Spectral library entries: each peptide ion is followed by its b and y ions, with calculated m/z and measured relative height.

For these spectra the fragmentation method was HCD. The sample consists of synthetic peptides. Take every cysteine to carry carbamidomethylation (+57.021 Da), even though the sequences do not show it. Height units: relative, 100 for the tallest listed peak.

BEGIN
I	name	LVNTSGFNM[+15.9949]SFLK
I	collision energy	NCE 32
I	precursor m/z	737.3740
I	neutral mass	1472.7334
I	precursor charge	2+
147.1128,35 y1
213.1598,100 b2
260.1969,24 y2
327.2027,39 b3
378.1915,1 y6^2
407.2653,18 y3
428.2504,11 b4
451.7257,4 y7^2
480.2364,4 y8^2
494.2973,28 y4
523.7524,6 y9^2
572.3038,1 b6
574.2762,3 y10^2
641.3327,17 y5
719.3723,3 b7
755.3756,35 y6
902.4440,22 y7
959.4655,78 y8
1046.4976,82 y9
1147.5452,38 y10
1261.5881,58 y11
1360.6566,3 y12
END

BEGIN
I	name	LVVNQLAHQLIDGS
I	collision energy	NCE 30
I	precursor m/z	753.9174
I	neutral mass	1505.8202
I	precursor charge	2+
106.0499,9 y1
163.0713,10 y2
213.1598,100 b2
278.0983,15 y3
312.2282,16 b3
391.1823,10 y4
426.2711,7 b4
502.2878,56 b9^2
554.3297,11 b5
558.8298,13 b10^2
769.3839,17 y7
840.4210,19 y8
875.5098,12 b8
953.5051,13 y9
1003.5684,37 b9
1081.5636,8 y10
1116.6523,64 b10
1195.6066,28 y11
1229.7365,27 b11
1294.6750,26 y12
END

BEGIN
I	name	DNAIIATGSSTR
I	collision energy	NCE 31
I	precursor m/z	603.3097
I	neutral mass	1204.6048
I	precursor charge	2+
175.1190,2 y1
230.0771,52 b2
301.1143,100 b3
363.1987,2 y3
414.1983,27 b4
450.2307,3 y4
507.2521,16 y5
527.2824,3 b5
608.2998,21 y6
679.3369,53 y7
792.4210,74 y8
905.5051,14 y9
976.5422,4 y10
END